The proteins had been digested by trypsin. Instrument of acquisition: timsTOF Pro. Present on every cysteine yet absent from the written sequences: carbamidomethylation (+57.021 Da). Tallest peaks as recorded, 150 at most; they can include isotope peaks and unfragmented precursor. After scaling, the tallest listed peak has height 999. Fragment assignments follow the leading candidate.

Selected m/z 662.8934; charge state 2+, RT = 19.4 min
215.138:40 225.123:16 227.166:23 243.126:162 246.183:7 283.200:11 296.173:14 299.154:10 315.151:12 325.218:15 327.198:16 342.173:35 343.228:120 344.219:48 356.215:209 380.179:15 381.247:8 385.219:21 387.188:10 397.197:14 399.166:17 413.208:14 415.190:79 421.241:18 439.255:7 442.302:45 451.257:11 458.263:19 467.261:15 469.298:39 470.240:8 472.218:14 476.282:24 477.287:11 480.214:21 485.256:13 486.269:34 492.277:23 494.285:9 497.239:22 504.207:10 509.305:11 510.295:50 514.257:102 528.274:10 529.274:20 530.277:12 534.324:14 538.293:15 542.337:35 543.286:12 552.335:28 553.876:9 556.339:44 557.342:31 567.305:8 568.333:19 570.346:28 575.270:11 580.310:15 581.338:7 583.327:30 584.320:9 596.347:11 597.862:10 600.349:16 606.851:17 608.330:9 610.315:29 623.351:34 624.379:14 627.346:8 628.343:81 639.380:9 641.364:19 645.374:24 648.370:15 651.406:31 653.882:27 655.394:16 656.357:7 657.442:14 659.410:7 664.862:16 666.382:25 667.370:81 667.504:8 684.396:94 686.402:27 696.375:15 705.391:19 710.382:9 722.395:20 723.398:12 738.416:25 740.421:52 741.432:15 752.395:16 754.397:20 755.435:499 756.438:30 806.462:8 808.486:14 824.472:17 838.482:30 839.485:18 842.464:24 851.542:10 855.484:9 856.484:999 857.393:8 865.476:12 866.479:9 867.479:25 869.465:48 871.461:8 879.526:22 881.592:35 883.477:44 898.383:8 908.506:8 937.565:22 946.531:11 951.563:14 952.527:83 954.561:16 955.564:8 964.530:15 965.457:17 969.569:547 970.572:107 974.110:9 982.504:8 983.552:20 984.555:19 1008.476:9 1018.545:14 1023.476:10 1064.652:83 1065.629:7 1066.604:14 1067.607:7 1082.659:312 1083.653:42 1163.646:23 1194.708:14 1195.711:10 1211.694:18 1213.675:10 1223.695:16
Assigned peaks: 246.183 (y2 +VK) | 343.228 (y3 +P) | 442.302 (y4 +V) | 556.339 (y5 +N) | 684.396 (y6 +Q) | 755.435 (y7 +A) | 856.484 (y8 +T) | 969.569 (y9 +L) | 1082.659 (y10 +I) | 1211.694 (y11 +E) | 356.215 (b3 +LEI) | 469.298 (b4 +L) | 570.346 (b5 +T) | 883.477 (b8 +AQN) | 325.218 (y3-H2O) | 667.370 (y6-NH3) | 738.416 (y7-NH3) | 838.482 (y8-H2O) | 951.563 (y9-H2O) | 952.527 (y9-NH3) | 476.282 (y9-H2O++) | 1064.652 (y10-H2O) | 1065.629 (y10-NH3) | 225.123 (b2-H2O) | 552.335 (b5-H2O) | 865.476 (b8-H2O) | 964.530 (b9-H2O) | 215.138 (a2) | 855.484 (a8) | 653.882 (parent-H2O++) | 342.173 (internal QNV) | 413.208 (internal AQNV) | 415.190 (internal TAQN) | 557.342 (y5 13C) | 756.438 (y7 13C) | 839.485 (y8-H2O 13C) | 866.479 (b8-H2O 13C) | 970.572 (y9 13C) | 1083.653 (y10 13C)
Candidate sequences:
1) LEILTAQNVPVK, firm
PTMs: none | Chemical formula: C60H105N15O18 | Monoisotopic mass: 1323.7762 Da | Precursor mass error: -3.0 ppm | Bonds covered: 10 of 11 | Cleavage: one end was not made by the enzyme | Residues whose order the peaks leave open: V11-K12